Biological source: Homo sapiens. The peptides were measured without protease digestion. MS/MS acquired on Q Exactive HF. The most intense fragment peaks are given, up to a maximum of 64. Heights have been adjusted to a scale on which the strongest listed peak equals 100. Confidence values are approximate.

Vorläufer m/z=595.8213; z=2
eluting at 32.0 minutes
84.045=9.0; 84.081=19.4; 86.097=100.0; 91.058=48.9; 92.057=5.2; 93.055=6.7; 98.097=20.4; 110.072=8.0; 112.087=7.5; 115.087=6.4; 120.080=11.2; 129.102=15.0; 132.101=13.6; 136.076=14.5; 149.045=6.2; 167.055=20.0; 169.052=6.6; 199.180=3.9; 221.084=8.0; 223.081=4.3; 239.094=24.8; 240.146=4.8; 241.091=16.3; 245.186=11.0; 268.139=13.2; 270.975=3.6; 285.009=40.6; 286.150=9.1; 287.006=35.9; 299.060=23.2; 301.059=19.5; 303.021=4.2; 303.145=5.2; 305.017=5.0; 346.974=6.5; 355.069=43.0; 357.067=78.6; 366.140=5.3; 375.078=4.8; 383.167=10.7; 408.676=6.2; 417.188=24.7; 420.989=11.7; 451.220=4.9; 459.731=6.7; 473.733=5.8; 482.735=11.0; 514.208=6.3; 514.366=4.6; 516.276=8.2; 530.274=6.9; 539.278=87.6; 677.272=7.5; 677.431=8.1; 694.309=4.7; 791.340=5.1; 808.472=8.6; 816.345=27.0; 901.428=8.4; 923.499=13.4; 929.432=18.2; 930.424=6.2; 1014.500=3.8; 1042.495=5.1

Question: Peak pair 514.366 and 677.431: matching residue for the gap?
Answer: The gap amounts to 163.065; the matching residue is tyrosine (Y) at residue mass 163.063.

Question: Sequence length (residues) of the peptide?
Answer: A total of 9 residues.

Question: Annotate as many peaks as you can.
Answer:
- y1, 132.101
- y2, 245.186
- y4, 514.366
- y5, 677.431
- y6, 808.472
- y7, 923.499
- b2, 268.139
- b3, 383.167
- b4, 514.208
- b5, 677.272
- b6^2+, 417.188
- b7^2+, 473.733
- b8^2+, 530.274
- b3-NH3, 366.140
- b6-NH3, 816.345
- b6-NH3^2+, 408.676
- b7-NH3, 929.432
- b8-NH3, 1042.495
- a1, 84.045
- a2, 240.146
- imm. L/I, 86.097
- imm. R-NH3, 112.087
- imm. Y, 136.076

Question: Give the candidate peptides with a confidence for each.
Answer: [Gln->pyro-Glu]-QRDMYRILL
ID confidence: confident

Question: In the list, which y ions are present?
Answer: y1, y2, y4, y5, y6 and y7.